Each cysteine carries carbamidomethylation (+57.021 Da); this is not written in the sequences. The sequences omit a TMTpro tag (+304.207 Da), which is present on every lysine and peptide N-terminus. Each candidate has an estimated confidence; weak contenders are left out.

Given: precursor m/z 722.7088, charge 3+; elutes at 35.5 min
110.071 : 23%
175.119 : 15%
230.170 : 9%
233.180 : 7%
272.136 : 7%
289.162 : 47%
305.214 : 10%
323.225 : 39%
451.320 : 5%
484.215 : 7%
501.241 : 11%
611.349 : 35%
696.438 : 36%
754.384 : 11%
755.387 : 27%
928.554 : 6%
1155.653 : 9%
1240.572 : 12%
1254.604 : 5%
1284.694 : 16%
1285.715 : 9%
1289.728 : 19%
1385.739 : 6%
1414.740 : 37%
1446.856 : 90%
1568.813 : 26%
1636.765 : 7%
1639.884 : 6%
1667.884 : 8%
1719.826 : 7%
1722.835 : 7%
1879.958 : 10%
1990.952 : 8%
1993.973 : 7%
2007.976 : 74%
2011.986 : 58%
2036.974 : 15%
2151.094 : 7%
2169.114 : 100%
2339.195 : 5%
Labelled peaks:
175.119: y1 +R
289.162: y2 +N
501.241: y4 +PD
754.384: y7 +PGV
928.554: b6
272.136: y2-NH3
484.215: y4-NH3
305.214: cleaved tag
Best hit: ARPEVAPEEEPGVPDNR [probable]
Formula: C86[13C]7H149N25[15N]2O32 | Precursor mass error: +0.4 ppm | Intensity explained: 14% | Bond coverage: 5 of 16 | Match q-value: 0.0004 | Neutral mass: 2165.105 Da | Residues whose order the peaks leave open: A1-A6, P7-E10, P11-V13, P14-D15

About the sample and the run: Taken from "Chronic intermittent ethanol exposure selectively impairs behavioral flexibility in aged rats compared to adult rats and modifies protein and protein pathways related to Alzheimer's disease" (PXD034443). The sample under study is from Rattus norvegicus. Sample conditions: material: hippocampus; time: aged (70 weeks old at start); tmt mix: ethanol gavage and water gavage rats; fraction: 3. The digestion used trypsin. Acquisition was done on Q Exactive HF.